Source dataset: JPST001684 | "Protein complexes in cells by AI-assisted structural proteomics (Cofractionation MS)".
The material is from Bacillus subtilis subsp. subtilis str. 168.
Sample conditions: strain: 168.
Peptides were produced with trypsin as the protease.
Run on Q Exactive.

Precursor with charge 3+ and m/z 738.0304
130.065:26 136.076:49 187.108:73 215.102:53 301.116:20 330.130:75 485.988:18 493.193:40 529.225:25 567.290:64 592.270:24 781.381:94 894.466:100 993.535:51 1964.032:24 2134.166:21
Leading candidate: DVDYVVEDGQVVIVDSFTGR
Estimated confidence: highly likely, 90%
Chemical formula: C97H150N24O35
Theoretical neutral mass: 2211.0695 Da
Intensity explained: 82%
Bonds covered: 7 of 19
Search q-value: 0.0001
Source protein: Protein translocase subunit SecA (secA, P28366)
Protein positions: 303-322
Order not fixed by the main ion series: D1-V2, V5-V11, V14-D15, S16-R20
Fragment annotation:
130.065 26 ?
136.076 49 imm Y
187.108 73 a2
215.102 53 b2
301.116 20 internal DGQ
330.130 75 b3
485.988 18 ?
493.193 40 b4
529.225 25 ?
567.290 64 y5
592.270 24 ?
781.381 94 y7
894.466 100 y8
993.535 51 y9
1964.032 24 ?
2134.166 21 ?